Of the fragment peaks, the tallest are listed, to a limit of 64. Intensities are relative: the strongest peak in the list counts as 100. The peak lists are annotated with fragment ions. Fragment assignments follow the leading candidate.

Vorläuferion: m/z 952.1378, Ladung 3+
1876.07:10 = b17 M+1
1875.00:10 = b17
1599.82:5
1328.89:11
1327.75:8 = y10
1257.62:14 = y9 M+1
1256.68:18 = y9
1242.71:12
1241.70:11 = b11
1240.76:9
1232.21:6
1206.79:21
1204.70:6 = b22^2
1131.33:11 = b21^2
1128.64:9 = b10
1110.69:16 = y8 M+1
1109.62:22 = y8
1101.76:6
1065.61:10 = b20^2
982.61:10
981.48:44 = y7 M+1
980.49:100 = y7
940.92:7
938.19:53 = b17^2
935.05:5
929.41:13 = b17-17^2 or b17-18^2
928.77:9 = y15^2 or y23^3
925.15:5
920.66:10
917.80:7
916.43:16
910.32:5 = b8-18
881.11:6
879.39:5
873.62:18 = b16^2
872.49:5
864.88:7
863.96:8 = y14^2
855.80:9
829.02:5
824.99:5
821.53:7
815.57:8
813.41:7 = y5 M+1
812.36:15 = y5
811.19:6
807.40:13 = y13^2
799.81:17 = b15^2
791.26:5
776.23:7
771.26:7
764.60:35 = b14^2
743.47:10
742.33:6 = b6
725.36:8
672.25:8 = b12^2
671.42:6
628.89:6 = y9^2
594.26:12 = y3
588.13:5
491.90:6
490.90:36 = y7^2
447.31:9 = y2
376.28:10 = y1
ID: AYHEQLSVAEITNAAFEPASMM[Oxidation]AK[TMT6plex] - 0.90; AYHEQLSVAEITNAAFEPASM[Oxidation]MAK[TMT6plex] - 0.05
Too few site-determining ions to place the modification firmly.
Modifications: oxidation on M22 and a TMT 6/10/11-plex tag on K24 | Elemental formula: C122[13C]4H197N30[15N]O40S2 | Calculated monoisotopic mass: 2853.3880 Da | Mass error: +1.2 ppm | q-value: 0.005 | Source protein: Tubulin alpha chain (PAPYR_3322, A0ABQ8UMB2) | Organism: Paratrimastix pyriformis | Residues whose order the peaks leave open: A1-L6, S7-E10, N13-A14, P18-A19

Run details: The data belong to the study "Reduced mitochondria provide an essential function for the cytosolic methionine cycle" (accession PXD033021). Source species: Paratrimastix pyriformis. Experimental condition: material: cells; tmt channels: differential centrifugation subcellular fractions (LOPIT). For digestion, trypsin was used. Acquired on Orbitrap Fusion with CID. MS2 resolution: low (0.5 m/z tolerance).